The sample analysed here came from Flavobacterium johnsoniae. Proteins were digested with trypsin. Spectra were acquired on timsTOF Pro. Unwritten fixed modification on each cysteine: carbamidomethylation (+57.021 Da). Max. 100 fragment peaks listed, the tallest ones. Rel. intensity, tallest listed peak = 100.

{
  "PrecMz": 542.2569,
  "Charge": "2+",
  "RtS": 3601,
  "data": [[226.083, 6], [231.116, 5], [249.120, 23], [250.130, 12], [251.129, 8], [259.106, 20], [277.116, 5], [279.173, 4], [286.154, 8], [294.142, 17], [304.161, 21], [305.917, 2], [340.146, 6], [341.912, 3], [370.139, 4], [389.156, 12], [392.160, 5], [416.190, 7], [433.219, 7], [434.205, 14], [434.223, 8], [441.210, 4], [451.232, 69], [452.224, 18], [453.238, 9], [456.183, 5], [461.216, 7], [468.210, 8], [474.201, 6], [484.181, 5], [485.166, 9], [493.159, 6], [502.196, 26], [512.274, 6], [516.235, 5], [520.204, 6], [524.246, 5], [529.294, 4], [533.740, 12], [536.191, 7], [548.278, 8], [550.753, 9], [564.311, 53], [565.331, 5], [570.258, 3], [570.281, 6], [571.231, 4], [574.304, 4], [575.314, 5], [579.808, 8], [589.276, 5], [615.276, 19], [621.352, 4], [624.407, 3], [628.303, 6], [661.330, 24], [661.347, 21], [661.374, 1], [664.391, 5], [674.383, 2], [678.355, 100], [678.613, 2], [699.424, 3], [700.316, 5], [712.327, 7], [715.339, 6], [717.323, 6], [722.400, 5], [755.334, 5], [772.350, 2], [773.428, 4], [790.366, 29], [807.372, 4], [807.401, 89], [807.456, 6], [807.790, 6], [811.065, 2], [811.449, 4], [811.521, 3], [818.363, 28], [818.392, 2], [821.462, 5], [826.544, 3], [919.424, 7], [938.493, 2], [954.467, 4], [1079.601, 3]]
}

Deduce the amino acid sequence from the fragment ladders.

Since the precursor at m/z 542.2569 has charge 2+, its neutral mass is 1082.499 Da.

The y series goes from the C-terminus, and its starting value is water plus a proton (19.018):
y2 304.161: +285.143 = a gap that fits E + R, or V + W (order open)
y3 451.232: +147.071 = F
y4 564.311: +113.079 = L/I
y5 678.355: +114.044 = N
y6 807.401: +129.046 = E
y7 954.467: +147.066 = F
Remaining mass between the last y ion and MH+: 129.04 = E

b ions, from the N-terminus, starting at a proton (1.007):
b2 277.116: +276.109 = a gap that fits E + F (order open)
b4 520.204: +243.088 = a gap that fits D + Q, or E + N, or G + W (order open)

These steps get as far as EFENLF[285.143 Da], leaving the gaps open. Mass does not tell L from I, so L stands for either.

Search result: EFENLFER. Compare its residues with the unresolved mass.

285.143 = ER (calculated 285.144)
Its calculated mass is 1082.503 Da, and the precursor gives 1082.499.

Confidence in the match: 99%
What each peak is:
a(2)	249.120
b(2)-H2O	259.106
b(2)	277.116
y(2)-H2O	286.154
y(2)	304.161
y(3)-H2O	433.219
y(3)-NH3	434.205
y(3)	451.232
b(4)-H2O	502.196
b(4)	520.204
precursor-NH3++	533.740
y(4)	564.311
b(5)-H2O	615.276
y(5)-NH3	661.330
y(5)	678.355
y(6)-NH3	790.366
y(6)	807.401
y(7)	954.467